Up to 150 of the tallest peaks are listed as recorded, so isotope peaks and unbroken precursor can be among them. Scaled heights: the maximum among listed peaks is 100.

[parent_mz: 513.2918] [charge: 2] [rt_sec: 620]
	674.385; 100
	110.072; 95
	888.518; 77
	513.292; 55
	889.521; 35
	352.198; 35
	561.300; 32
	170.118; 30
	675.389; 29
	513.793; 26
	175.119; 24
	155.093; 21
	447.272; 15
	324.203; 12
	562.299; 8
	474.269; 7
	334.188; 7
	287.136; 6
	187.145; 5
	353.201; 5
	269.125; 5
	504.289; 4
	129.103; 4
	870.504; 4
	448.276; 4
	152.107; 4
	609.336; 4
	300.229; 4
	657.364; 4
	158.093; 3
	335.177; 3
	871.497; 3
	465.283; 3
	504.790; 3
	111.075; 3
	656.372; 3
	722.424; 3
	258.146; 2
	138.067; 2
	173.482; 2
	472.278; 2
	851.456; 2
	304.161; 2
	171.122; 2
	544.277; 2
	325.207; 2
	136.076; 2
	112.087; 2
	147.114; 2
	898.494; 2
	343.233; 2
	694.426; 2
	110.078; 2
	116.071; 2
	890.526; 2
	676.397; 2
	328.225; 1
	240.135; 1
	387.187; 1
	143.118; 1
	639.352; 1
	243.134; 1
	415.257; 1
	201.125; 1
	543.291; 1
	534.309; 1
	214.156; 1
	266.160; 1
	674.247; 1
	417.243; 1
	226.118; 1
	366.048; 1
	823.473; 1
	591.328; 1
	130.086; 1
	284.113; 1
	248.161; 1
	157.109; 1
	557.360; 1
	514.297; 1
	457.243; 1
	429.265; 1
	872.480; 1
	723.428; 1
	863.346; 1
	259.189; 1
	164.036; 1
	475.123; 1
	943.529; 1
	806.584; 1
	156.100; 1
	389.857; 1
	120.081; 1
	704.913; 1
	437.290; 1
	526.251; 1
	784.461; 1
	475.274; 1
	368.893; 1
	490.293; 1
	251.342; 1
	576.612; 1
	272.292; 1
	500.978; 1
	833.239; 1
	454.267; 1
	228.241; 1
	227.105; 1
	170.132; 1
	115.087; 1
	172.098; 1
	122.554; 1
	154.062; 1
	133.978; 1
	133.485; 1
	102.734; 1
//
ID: HK(hib)LSGIER
Est. probability: 90%
Other possibilities: none
Explained intensity: 83%
Bond coverage: 7 of 7
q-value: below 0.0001
Source protein: Glutamate decarboxylase 1 (Gad1, P48318)
Protein positions: 387-394
What each peak is: 175.119 -> y1 +R; 304.161 -> y2 +E; 417.243 -> y3 +I; 474.269 -> y4 +G; 561.300 -> y5 +S; 674.385 -> y6 +L; 888.518 -> y7 +K(hib); 352.198 -> b2 +HK(hib); 465.283 -> b3 +L; 609.336 -> b5 +SG; 722.424 -> b6 +I; 851.456 -> b7 +E; 157.109 -> y1-H2O; 158.093 -> y1-NH3; 287.136 -> y2-NH3; 457.243 -> y4-NH3; 543.291 -> y5-H2O; 544.277 -> y5-NH3; 656.372 -> y6-H2O; 657.364 -> y6-NH3; 870.504 -> y7-H2O; 334.188 -> b2-H2O; 447.272 -> b3-H2O; 534.309 -> b4-H2O; 591.328 -> b5-H2O; 324.203 -> a2; 437.290 -> a3; 694.426 -> a6; 823.473 -> a7; 504.289 -> parent-H2O 2+; 513.292 -> parent 2+; 201.125 -> int LS; 240.135 -> int LSG-H2O; 243.134 -> int IE; 258.146 -> int LSG; 300.229 -> int K(hib)L-CO; 328.225 -> int K(hib)L; 387.187 -> int SGIE; 415.257 -> int K(hib)LS; 472.278 -> int K(hib)LSG; 110.072 -> immonium H; 112.087 -> immonium R-NH3; 111.075 -> immonium H 13C; 325.207 -> a2 13C; 353.201 -> b2 13C; 448.276 -> b3-H2O 13C; 475.274 -> y4 13C; 504.790 -> parent-H2O 2+ 13C; 513.793 -> parent 2+ 13C; 514.297 -> parent 2+ 13C2; 562.299 -> y5 13C; 675.389 -> y6 13C; 676.397 -> y6 13C2; 723.428 -> b6 13C; 889.521 -> y7 13C; 890.526 -> y7 13C2

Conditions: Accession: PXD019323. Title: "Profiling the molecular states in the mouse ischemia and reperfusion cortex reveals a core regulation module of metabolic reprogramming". Organism: Mus musculus. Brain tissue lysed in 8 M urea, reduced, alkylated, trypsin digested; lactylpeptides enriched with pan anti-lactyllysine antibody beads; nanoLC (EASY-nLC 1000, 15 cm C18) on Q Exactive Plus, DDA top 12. Proteins were cut into peptides with trypsin. Precursors were fragmented using HCD; instrument: Q Exactive Plus.